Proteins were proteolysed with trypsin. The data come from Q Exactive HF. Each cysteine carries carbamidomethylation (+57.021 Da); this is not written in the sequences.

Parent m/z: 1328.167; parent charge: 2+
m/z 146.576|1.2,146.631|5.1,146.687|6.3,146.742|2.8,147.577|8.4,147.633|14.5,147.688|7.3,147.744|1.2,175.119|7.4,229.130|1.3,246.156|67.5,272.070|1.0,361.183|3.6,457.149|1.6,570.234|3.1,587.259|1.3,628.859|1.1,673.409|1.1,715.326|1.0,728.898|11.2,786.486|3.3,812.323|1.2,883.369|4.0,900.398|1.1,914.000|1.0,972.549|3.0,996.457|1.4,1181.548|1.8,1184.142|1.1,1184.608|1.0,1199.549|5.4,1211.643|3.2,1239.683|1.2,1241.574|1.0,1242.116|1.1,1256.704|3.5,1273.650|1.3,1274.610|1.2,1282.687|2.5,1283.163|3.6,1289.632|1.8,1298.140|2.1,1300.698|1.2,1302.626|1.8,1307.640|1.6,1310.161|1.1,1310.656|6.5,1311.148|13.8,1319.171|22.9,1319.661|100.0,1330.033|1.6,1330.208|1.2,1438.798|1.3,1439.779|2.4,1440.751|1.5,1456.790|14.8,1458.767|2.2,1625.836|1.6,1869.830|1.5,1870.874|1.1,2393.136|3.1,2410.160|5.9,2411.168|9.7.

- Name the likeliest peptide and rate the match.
  QCANLQNAIADAEQRGELALKDAR [very high]

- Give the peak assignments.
    175.119 y1
  229.130 y2-NH3
  246.156 y2
  272.070 b2-NH3
  361.183 y3
  457.149 b4-NH3
  570.234 b5-NH3
  587.259 b5
  673.409 y6
  715.326 b6
  728.898 y13(2+)
  786.486 y7
  812.323 b7-NH3
  883.369 b8-NH3
  900.398 b8
  914.000 y17(2+)
  972.549 y9
  996.457 b9-NH3
  1181.548 b11-H2O
  1184.142 y22(2+)
  1199.549 b11
  1239.683 y11-NH3
  1256.704 y11
  1319.171 parent-H2O(2+)
  1319.661 parent-NH3(2+)
  1438.798 y13-H2O
  1439.779 y13-NH3
  1456.790 y13
  1625.836 y15-NH3
  1869.830 b17
  2393.136 b22-NH3
  2410.160 b22
  2411.168 b22 isotope

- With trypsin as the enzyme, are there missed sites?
  2, after R15 and K21.